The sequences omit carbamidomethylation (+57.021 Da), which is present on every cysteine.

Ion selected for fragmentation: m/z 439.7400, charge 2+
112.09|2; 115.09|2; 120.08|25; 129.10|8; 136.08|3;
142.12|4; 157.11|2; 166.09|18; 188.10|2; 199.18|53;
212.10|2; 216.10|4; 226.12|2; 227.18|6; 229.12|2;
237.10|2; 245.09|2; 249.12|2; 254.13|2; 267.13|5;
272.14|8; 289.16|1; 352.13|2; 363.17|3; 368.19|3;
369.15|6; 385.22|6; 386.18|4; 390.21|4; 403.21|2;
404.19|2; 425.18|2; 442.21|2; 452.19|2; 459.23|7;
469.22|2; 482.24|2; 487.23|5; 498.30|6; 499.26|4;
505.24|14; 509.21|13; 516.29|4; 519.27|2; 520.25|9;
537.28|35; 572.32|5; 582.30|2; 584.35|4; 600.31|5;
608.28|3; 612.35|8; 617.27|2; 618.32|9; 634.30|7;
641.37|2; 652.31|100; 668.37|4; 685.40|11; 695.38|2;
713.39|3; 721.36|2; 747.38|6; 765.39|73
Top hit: LLDRNTF
Est. probability: 0.99
Modified residues: none
Elemental formula: C39H63N11O12
Monoisotopic mass: 877.4658 Da
Precursor mass error: -0.4 ppm
Protein's organism: Caenorhabditis elegans
Explained peaks: y1 (166.09), y2 (267.13), y4 (537.28), y5 (652.31), y6 (765.39), b2 (227.18), b4 (498.30), b5 (612.35), b6 (713.39), y2-H2O (249.12), y3-H2O (363.17), y4-H2O (519.27), y4-NH3 (520.25), y5-H2O (634.30), y6-H2O (747.38), b6-H2O (695.38), a2 (199.18), a5 (584.35), a6 (685.40), int NT-CO (188.10), int NT (216.10), int LD (229.12), int DR (272.14), int LDR (385.22), int DRN (386.18), int DRNT (487.23), int LDRN (499.26), immonium R-NH3 (112.09), immonium F (120.08)

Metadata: This sample is of Caenorhabditis elegans origin. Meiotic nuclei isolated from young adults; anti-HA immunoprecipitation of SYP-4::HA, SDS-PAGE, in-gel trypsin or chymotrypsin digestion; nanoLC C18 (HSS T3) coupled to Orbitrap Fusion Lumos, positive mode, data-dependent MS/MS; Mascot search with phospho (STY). Sample details: strain: syp-4::ha(ie29); gfp::cosa-1(meIs8); genotype: HA-tagged SYP-4, GFP-tagged COSA-1; material: meiotic nuclei from germline; time: young adult (48 hours after L1); medium: peptone-enriched nematode growth medium with E. coli OP50; treatment: bait: anti-HA antibody (SYP-4::HA); extract: anti-HA immunoprecipitation, in-gel digestion. The protein sample was treated with chymotrypsin for digestion.